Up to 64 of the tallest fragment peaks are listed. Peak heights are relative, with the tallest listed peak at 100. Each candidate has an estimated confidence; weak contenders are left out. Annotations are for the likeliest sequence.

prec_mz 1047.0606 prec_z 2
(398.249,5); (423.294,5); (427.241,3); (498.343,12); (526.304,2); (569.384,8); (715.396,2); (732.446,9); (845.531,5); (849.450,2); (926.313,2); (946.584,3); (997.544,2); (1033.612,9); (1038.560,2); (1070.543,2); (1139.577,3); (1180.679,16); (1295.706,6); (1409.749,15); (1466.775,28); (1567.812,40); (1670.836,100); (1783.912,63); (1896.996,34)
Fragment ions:
y4 498.34
y5 569.38
y6 732.45
y7 845.53
y8 946.58
y9 1033.61
y10 1180.68
y11 1295.71
y12 1409.75
y13 1466.78
y14 1567.81
y15 1670.84
y16 1783.91
y17 1897.00
y18^2 997.54
b4 423.29
b5 526.30
precursor-17^2 1038.56
int(PIIC) 427.24
Peptide: VPIICTGNDFSTLYAPLIR
Certainty: 99%
Modified residues: none
Chemical formula: C96H153N23O27S
Matched intensity: 96%
Bond coverage: 15 of 18
Order not fixed by the main ion series: P16-R19

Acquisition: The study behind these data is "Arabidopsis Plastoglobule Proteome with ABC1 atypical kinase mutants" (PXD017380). The sample originates from Arabidopsis thaliana. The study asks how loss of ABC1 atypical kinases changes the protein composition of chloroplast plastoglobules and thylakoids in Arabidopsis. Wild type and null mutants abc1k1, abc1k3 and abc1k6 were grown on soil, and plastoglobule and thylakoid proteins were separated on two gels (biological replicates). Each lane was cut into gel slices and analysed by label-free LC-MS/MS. The sample: strain: Col-0; time: 2.5 weeks growth; medium: soil, 16 hour photoperiod. Proteolysis: trypsin. Recorded on Q Exactive.